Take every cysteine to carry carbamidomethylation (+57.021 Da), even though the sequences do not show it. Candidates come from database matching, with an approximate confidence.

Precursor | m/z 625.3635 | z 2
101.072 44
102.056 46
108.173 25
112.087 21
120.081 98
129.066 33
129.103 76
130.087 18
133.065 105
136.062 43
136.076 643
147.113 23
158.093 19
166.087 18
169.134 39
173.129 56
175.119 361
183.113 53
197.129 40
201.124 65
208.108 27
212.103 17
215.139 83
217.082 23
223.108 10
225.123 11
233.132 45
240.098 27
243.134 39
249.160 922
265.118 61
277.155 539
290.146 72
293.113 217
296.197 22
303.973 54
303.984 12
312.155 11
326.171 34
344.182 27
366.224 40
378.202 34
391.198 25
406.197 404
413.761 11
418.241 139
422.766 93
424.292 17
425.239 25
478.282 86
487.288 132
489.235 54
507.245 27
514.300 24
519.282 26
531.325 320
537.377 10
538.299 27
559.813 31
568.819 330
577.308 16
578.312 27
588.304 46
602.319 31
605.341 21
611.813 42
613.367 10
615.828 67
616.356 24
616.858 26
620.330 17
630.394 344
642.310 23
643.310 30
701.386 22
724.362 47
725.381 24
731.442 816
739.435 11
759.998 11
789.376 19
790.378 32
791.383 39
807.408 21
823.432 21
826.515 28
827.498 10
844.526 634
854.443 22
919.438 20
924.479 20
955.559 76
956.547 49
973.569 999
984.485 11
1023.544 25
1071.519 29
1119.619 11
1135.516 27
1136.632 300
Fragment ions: y1 at 175.119, y2 at 290.146, y3 at 418.241, y4 at 531.325, y5 at 630.394, y6 at 731.442, y6++ at 366.224, y7 at 844.526, y7++ at 422.766, y8 at 973.569, y8++ at 487.288, y9 at 1136.632, y9++ at 568.819, b2 at 277.155, b3 at 406.197, b4 at 519.282, b5 at 620.330, y1-NH3 at 158.093, y4-NH3 at 514.300, y5-NH3 at 613.367, y7-H2O at 826.515, y7-NH3 at 827.498, y7-H2O++ at 413.761, y8-H2O at 955.559, y8-NH3 at 956.547, y8-H2O++ at 478.282, y9-H2O++ at 559.813, b5-H2O at 602.319, b6-H2O at 701.386, a2 at 249.160, a3 at 378.202, precursor-H2O++ at 616.356, int. TV-CO at 173.129, int. TV-H2O at 183.113, int. LT-H2O at 197.129, int. TV at 201.124, int. LT at 215.139, int. EL-H2O at 225.123, int. EL at 243.134, int. YE-CO at 265.118, int. YE at 293.113, int. ELT-H2O at 326.171, int. ELT at 344.182, int. YELT at 507.245, Imm-E at 102.056, Imm-R-NH3 at 112.087, Imm-Y at 136.076, precursor-H2O++ 13C at 616.858
Possible identities:
1. IYELTVLKDR	near certain
Mods: none | Chemical formula: C57H96N14O17 | Bonds covered: 9 of 9 | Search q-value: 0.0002 | Order taken from the database: none

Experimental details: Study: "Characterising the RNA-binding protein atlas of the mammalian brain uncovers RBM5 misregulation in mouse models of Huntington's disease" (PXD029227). The specimen is from Mus musculus. Experimental condition: material: brain hemisphere dissociated cells; genotype: wild type (R6/2 littermate); treatment: UV cross-linked (254 nm); extract: oligo(dT) pull-down of RNA-bound peptides; method: Q Exactive HF, C18 nanoLC, DDA. Digestion was done with trypsin. Fragmentation by HCD.